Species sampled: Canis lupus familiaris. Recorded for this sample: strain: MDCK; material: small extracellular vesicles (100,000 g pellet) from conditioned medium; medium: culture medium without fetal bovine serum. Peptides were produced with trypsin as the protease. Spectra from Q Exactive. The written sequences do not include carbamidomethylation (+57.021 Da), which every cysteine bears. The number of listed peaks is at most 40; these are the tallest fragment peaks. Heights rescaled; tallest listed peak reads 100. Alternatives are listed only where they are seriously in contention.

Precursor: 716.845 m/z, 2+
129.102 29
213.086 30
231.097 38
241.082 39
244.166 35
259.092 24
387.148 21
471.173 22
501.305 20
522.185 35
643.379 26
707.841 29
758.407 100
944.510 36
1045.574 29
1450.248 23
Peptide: EEETSVDAAEKPK (confidence 99%)
Mods: none; Formula: C59H97N15O26; Calculated mass: 1431.6729 Da; Intensity explained: 74%; Bond coverage: 6 of 12
Matched peaks: 244.17 [y2] | 501.31 [y4] | 643.38 [y6] | 758.41 [y7] | 944.51 [y9] | 259.09 [b2] | 129.10 [y1-18] | 241.08 [b2-18] | 471.17 [b4-18] | 231.10 [a2] | 707.84 [p-18^2]